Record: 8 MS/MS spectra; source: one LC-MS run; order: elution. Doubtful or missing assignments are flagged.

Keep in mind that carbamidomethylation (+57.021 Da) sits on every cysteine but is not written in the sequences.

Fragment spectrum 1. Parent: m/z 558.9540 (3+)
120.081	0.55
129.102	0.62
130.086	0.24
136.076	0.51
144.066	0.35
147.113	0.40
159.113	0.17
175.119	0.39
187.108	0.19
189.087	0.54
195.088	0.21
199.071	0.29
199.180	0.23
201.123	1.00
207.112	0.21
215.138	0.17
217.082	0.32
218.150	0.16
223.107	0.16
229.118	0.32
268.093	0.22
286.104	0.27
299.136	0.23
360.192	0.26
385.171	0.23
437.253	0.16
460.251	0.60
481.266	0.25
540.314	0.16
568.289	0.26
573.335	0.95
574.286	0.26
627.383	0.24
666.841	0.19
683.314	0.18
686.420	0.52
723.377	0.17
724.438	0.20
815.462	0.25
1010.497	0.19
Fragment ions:
  129.102 y1-H2O
  130.086 y1-NH3
  147.113 y1
  159.113 int. SV-CO
  187.108 int. SV
  189.087 a2
  199.071 b2-H2O
  201.123 y2-NH3
  215.138 int. LT
  217.082 b2
  218.150 y2
  286.104 b3-H2O
  385.171 b4-H2O
  460.251 y4
  573.335 y5
  686.420 y6
  815.462 y7
Shortlist:
1. DTSVLTNEEIINQAK - 0.99

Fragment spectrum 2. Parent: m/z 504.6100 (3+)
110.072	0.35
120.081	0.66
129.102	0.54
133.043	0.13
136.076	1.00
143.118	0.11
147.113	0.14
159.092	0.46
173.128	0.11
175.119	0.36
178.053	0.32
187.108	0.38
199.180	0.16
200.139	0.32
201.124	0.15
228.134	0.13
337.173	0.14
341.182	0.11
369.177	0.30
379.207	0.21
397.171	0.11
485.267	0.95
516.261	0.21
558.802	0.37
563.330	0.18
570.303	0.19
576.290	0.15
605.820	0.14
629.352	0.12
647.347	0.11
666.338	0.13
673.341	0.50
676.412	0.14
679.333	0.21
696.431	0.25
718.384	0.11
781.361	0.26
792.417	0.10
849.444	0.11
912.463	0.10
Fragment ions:
  110.072 imm(H)
  136.076 imm(Y)
  159.092 imm(W)
  175.119 y1
  337.173 y6²⁺
  379.207 int. HLQ
  563.330 b5
  576.290 y5
  673.341 y6
  676.412 b6
Shortlist:
1. ALHLQLYPGWSAR - 0.90

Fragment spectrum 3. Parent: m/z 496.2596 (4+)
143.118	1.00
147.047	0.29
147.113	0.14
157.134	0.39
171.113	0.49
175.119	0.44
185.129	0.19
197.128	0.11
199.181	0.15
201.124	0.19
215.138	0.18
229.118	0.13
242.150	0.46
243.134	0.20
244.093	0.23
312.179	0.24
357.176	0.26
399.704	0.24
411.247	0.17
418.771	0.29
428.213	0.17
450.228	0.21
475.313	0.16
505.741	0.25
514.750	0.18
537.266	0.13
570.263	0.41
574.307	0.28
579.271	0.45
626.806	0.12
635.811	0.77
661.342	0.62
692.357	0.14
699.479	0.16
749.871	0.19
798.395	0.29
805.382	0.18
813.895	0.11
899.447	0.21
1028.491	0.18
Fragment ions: -
Shortlist: none found

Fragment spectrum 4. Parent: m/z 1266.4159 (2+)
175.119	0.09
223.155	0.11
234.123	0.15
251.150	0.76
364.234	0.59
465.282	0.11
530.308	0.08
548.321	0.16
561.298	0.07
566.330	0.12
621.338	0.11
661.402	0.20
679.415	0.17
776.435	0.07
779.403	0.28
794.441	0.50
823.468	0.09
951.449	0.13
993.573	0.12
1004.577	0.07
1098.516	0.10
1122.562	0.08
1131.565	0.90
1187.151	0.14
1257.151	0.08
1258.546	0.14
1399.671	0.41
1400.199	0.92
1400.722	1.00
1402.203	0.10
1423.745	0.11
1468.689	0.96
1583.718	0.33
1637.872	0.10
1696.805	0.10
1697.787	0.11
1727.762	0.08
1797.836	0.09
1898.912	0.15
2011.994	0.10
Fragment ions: -
Shortlist: none found

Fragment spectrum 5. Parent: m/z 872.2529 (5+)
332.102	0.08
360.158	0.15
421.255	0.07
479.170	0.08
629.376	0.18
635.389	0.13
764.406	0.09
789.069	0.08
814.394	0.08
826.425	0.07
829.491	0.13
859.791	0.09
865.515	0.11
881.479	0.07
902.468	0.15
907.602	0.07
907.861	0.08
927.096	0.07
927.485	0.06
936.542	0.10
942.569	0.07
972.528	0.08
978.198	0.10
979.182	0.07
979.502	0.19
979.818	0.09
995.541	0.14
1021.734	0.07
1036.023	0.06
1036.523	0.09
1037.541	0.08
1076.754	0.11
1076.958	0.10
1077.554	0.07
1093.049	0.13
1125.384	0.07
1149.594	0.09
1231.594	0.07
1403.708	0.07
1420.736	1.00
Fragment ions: -
Shortlist: no confident match

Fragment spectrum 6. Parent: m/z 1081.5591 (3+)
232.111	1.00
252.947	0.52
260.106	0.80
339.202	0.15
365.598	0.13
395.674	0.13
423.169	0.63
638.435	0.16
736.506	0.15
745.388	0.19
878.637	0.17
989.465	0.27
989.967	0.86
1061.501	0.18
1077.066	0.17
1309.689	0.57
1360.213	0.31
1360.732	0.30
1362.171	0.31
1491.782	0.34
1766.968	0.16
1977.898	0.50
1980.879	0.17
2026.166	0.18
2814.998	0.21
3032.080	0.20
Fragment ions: -
Shortlist: none found

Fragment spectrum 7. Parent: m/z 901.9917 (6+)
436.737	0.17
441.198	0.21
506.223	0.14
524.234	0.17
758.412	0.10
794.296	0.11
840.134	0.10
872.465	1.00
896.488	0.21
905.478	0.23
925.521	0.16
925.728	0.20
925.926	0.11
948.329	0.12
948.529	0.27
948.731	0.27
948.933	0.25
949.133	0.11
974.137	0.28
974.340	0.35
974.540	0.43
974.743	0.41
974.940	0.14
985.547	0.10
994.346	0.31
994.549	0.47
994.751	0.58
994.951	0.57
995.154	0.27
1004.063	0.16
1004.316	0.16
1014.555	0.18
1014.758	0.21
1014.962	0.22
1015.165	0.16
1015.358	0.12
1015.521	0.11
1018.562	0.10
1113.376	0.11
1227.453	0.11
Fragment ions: -
Shortlist: none found

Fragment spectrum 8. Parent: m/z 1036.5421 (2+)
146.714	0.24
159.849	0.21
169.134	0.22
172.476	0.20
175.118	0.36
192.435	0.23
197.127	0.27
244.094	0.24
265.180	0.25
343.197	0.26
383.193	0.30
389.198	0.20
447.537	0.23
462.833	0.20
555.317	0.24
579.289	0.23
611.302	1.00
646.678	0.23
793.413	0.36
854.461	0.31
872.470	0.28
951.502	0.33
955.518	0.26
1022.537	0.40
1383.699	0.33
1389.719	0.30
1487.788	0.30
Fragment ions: -
Shortlist: none found

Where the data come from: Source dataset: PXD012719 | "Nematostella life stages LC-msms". Sample: Nematostella vectensis. Proteins were proteolysed with trypsin. MS/MS on Q Exactive, fragmentation by HCD.